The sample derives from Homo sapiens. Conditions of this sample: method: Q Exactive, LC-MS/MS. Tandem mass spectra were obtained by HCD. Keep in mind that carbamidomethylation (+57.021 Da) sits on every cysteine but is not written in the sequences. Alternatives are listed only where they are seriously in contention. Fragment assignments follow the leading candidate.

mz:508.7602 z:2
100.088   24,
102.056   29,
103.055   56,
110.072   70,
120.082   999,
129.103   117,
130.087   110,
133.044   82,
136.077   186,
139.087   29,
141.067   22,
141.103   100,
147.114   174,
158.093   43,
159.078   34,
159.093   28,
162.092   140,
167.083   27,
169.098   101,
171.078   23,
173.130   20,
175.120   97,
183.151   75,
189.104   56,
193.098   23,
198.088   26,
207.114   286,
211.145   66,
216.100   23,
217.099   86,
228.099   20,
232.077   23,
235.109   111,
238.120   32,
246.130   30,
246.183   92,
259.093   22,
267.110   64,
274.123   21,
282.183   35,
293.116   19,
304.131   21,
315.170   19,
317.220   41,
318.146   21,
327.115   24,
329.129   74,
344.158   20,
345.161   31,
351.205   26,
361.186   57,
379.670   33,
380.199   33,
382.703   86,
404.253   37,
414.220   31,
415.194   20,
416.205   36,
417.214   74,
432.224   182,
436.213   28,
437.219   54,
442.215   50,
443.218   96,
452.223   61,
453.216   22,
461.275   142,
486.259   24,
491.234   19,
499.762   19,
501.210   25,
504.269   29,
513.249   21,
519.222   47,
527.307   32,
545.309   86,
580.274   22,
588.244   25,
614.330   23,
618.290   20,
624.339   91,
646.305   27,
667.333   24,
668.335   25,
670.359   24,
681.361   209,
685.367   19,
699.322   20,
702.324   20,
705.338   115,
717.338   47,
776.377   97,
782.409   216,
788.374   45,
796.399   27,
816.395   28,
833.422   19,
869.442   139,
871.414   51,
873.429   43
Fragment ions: 147.114 [y1 +K]; 246.183 [y2 +V]; 317.220 [y3 +A]; 404.253 [y4 +S]; 461.275 [y5 +G]; 624.339 [y6 +Y]; 681.361 [y7 +G]; 782.409 [y8 +T]; 869.442 [y9 +S]; 235.109 [b2 +FS]; 129.103 [y1-H2O]; 130.087 [y1-NH3]; 382.703 [y8-H2O++]; 217.099 [b2-H2O]; 318.146 [b3-H2O]; 207.114 [a2]; 141.067 [internal-TG-H2O]; 159.078 [internal-TG]; 198.088 [internal-GSA-H2O]; 216.100 [internal-GSA]; 315.170 [internal-GSAV]; 120.082 [Imm-F]; 136.077 [Imm-Y]
Sequence: FSTGYGSAVK - 99%
Modifications: none; Molecular formula: C46H69N11O15; Precursor error: +8.2 ppm; Matched intensity: 49%; Backbone bonds with an ion: 9 of 9; Source protein: Alcohol dehydrogenase 1C (ADH1C, P00326); Protein positions: 177-186; Taxon: Homo sapiens; Precursor neutral mass: 1015.506 Da; Residues the ladder does not order: none